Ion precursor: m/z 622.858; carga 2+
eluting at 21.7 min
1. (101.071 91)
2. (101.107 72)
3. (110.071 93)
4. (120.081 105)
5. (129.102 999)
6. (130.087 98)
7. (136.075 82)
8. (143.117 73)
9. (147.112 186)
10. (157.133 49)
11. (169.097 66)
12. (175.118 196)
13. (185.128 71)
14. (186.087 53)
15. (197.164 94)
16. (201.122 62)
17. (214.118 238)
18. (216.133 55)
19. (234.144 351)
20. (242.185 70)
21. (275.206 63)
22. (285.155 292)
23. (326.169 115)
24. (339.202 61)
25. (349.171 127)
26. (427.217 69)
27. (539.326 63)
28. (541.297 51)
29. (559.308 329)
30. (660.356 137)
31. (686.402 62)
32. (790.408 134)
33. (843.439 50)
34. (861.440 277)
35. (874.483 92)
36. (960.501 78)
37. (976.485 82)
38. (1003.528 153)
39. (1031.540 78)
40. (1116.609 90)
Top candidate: KLETITPIDSK, 99%
Mods: none | Molecular formula: C55H97N13O19 | Calculated mass: 1243.7024 Da | Share of listed intensity explained: 56% | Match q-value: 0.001 | Order not fixed by the main ion series: T4-I5, P7-I8
Marked peaks: 147.112 = y1 | 234.144 = y2 | 349.171 = y3 | 559.308 = y5 | 660.356 = y6 | 874.483 = y8 | 1003.528 = y9 | 1116.609 = y10 | 242.185 = b2 | 686.402 = b6 | 129.102 = y1-H2O | 130.087 = y1-NH3 | 216.133 = y2-H2O | 541.297 = y5-H2O | 101.107 = a1 | 326.169 = int PID | 427.217 = int TPID

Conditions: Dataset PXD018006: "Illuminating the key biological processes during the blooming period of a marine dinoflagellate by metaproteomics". The analysed material came from Prorocentrum donghaiense. Experimental condition: material: cells (field phytoplankton); setting: coastal sea, dinoflagellate bloom area; extract: tryptic peptides, high-pH reversed-phase fraction. Cleavage enzyme: trypsin. Instrument used: Q Exactive HF. Fragmentation used: HCD.